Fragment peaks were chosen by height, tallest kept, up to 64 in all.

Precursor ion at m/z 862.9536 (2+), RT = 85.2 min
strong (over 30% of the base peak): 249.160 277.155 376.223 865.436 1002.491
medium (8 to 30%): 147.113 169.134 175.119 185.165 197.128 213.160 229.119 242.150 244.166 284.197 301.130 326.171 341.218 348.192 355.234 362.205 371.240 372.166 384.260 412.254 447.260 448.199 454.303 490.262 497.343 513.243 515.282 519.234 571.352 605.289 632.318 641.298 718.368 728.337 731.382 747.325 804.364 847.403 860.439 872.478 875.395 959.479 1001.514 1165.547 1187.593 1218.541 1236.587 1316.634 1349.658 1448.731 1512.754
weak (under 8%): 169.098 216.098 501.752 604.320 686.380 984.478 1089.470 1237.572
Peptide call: YIVIAYHFLN[+0.9840]GASQK
Confidence: 0.99
Calculated mass: 1723.8934 Da | Error: -0.4 ppm | Share of listed intensity explained: 58% | Bond coverage: 11 of 14 | From protein: MICOS complex subunit (g.16532, A0A1B6GI54) | Order not fixed by the main ion series: Y1-I2, G11-A12, S13-Q14
Assigned peaks:
277.155,b2
249.160,a2
865.436,y8
376.223,b3
1002.491,y9
1236.587,y11
284.197,int VIA
490.262,y5
1448.731,y13
1165.547,y10
718.368,y7
605.289,y6
1349.658,y12
362.205,y3
513.243,int HFLN[+0.9840]
372.166,int AYH
213.160,int IV
147.113,y1
301.130,int YH
519.234,int AYHF
185.165,int IV-CO
448.199,int YHF
348.192,int IAY
447.260,int VIAY
229.119,int LN[+0.9840]
501.752,y9++
216.098,int SQ
984.478,y9-H2O

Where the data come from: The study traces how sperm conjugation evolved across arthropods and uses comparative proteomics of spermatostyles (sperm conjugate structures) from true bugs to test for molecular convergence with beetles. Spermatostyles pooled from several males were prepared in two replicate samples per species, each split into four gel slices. Cleavage enzyme: trypsin. These spectra were measured on Orbitrap Fusion Lumos.